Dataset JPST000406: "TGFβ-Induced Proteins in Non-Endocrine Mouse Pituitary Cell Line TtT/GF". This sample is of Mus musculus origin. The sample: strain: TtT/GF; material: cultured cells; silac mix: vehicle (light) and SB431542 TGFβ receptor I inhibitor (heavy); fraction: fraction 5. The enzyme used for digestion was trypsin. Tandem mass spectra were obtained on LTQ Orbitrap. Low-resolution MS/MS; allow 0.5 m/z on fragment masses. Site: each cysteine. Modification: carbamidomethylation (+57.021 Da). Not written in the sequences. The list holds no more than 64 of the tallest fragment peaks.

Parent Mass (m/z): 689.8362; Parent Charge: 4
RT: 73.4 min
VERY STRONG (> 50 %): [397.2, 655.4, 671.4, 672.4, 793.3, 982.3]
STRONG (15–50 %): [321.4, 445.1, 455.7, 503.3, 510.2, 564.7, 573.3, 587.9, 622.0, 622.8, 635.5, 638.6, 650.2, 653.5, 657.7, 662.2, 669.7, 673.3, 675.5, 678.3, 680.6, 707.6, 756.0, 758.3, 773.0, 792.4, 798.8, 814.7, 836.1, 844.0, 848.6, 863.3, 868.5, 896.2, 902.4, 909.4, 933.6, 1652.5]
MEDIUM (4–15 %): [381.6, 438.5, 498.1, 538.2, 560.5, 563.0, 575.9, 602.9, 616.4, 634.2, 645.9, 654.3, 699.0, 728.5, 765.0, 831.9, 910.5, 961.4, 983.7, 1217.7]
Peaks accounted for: y(7) (793.3); y(7) 2+ (397.2); y(13) 2+ (758.3); y(14) 2+ (814.7); b(17) 2+ (982.3); y(6)-H2O (678.3); y(12)-H2O 2+ (699.0)
Leading candidate: AYHEQLSVAEITNACFEPANQMVK[+6.0201], probable
Mods: a heavy SILAC label on K24
Molecular formula: C113[13C]6H184N32O39S2
Monoisotopic mass: 2755.3041 Da
Mass error: +4.2 ppm
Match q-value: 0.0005
Precursor neutral mass: 2755.316 Da
Stretches of unproven order: A1-E10, T12-E17, P18-K24